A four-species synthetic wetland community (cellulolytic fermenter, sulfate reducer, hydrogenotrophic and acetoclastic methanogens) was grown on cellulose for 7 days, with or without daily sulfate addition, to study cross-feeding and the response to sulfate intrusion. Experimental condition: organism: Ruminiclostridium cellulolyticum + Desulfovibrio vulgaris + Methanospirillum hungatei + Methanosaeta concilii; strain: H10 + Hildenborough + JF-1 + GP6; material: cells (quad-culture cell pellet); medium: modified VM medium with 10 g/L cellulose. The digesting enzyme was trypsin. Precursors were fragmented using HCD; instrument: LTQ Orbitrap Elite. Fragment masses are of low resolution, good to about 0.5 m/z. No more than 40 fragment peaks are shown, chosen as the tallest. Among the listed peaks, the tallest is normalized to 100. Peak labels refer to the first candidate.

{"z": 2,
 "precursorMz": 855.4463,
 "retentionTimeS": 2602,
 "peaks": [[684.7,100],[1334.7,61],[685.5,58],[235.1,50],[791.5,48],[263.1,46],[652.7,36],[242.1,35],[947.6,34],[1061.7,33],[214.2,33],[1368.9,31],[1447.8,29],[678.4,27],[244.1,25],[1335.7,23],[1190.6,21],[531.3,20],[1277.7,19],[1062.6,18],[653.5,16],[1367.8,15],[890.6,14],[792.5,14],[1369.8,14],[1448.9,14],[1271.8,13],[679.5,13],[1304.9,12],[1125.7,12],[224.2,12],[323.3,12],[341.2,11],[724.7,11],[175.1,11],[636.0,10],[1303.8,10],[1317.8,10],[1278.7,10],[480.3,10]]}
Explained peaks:
175.1: y1
235.1: a2
263.1: b2
531.3: y4
678.4: y5
679.5: y5 isotope
724.7: y13(2+)
791.5: y6
792.5: y6 isotope
890.6: y7
947.6: y8
1061.7: y9
1062.6: y9 isotope
1190.6: y10
1277.7: y11
1278.7: y11 isotope
1317.8: y12-NH3
1334.7: y12
1335.7: y12 isotope
1447.8: y13
1448.9: y13 isotope
Proposed sequence: YVIGSENGVLFEQVR 0.99
Monoisotopic mass: 1708.8784 Da; Error: -0.2 ppm; Intensity explained: 53%; Cleavages seen: 11 of 14; Protein: Adenylate cyclase (Ccel_2507, B8I670); Protein's organism: Ruminiclostridium cellulolyticum; Order not fixed by the main ion series: Y1-V2, E12-V14